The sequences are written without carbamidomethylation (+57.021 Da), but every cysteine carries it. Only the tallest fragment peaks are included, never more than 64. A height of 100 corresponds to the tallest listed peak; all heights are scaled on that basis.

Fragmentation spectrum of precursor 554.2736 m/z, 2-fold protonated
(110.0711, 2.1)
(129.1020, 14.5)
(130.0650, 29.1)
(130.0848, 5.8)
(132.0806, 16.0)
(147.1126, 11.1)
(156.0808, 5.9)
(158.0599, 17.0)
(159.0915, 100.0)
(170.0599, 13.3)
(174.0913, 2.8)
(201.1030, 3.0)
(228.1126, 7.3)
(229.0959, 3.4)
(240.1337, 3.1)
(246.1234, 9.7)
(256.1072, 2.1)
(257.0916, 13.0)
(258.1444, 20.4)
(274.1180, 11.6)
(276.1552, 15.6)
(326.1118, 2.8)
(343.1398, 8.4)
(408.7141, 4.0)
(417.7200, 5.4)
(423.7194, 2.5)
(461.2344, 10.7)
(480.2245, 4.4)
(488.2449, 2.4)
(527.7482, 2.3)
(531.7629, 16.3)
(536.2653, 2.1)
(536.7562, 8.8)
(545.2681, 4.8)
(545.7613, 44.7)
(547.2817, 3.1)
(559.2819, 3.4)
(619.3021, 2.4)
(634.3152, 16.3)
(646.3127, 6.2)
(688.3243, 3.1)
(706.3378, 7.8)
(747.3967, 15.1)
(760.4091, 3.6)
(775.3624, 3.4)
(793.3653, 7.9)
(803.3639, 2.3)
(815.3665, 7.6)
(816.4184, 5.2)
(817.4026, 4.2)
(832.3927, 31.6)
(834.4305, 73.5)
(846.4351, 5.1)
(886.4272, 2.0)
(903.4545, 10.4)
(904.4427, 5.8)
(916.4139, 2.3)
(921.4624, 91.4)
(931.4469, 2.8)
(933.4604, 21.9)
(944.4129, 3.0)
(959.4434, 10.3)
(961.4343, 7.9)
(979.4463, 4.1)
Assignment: WSSLSRDEK (99%)
PTMs: none | Chemical formula: C47H74N14O17 | Precursor mass error: -2.7 ppm | Bonds covered: 7 of 8 | Source protein: Cytochrome c oxidase subunit 4 isoform 1, mitochondrial (Cox4i1, P19783) | Organism: Mus musculus | Precursor neutral mass: 1106.533 Da | Peptide ends: one end was not made by the enzyme
Matched peaks:
159.0915,Imm-W
921.4624,y8
834.4305,y7
545.7613,p-NH3++
832.3927,b7
258.1444,y2-H2O
634.3152,y5
276.1552,y2
747.3967,y6
129.1020,y1-H2O
274.1180,b2
147.1126,y1
461.2344,y8++
903.4545,y8-H2O
246.1234,a2
343.1398,b3-H2O
961.4343,b8
815.3665,b7-NH3
130.0848,y1-NH3
904.4427,y8-NH3
417.7200,y7++
816.4184,y7-H2O
545.2681,p-H2O++
817.4026,y7-NH3
408.7141,y7-H2O++
547.2817,y4
944.4129,b8-NH3
256.1072,b2-H2O

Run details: Species listed for the study: Homo sapiens and Mus musculus. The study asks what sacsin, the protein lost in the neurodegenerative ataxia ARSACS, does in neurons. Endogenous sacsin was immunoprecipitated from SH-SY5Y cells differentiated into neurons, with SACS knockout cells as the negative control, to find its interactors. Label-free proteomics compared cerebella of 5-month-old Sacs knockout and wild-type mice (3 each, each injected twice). Sample conditions: strain: C57BL/6; material: cerebellum; genotype: wild type; extract: whole tissue lysate (8 M urea); method: Orbitrap Exploris 480. Protease: trypsin. Acquired with HCD fragmentation.